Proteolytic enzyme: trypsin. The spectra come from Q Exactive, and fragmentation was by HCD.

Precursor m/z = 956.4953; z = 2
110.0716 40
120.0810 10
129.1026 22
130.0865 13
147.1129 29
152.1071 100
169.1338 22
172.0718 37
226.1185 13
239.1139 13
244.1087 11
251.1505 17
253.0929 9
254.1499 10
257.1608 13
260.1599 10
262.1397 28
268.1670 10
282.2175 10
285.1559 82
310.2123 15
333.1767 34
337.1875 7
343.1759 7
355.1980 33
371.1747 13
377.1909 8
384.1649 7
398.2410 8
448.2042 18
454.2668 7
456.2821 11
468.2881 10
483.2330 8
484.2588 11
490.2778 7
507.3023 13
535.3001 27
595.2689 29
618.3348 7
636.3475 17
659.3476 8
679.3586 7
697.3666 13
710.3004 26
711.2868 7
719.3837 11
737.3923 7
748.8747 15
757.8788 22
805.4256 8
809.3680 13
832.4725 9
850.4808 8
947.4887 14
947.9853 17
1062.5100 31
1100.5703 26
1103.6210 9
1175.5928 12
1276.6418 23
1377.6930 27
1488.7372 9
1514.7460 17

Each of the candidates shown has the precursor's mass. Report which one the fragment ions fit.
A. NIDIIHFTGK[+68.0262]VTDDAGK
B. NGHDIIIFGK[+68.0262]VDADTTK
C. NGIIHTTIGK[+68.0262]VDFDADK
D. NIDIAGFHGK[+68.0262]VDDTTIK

Select C (NGIIHTTIGK[+68.0262]VDFDADK). b and y ions matched: 1 for A, 4 for B, 21 for C and 1 for D.

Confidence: high
Identified fragments: 110.0716 [H immonium] | 120.0810 [F immonium] | 129.1026 [y1-H2O] | 130.0865 [y1-NH3] | 147.1129 [y1] | 172.0718 [b2] | 239.1139 [HT internal] | 251.1505 [IH internal] | 254.1499 [GK[+68.0262] internal] | 257.1608 [a3] | 262.1397 [y2] | 285.1559 [b3] | 333.1767 [y3] | 398.2410 [b4] | 448.2042 [y4] | 507.3023 [a5] | 535.3001 [b5] | 595.2689 [y5] | 618.3348 [b6-H2O] | 636.3475 [b6] | 710.3004 [y6] | 719.3837 [b7-H2O] | 737.3923 [b7] | 748.8747 [y13-H2O^2+] | 757.8788 [y13^2+] | 809.3680 [y7] | 832.4725 [b8-H2O] | 850.4808 [b8] | 947.4887 [parent-H2O^2+] | 947.9853 [parent-NH3^2+] | 1062.5100 [y9] | 1103.6210 [b10] | 1175.5928 [y10] | 1276.6418 [y11] | 1377.6930 [y12] | 1514.7460 [y13]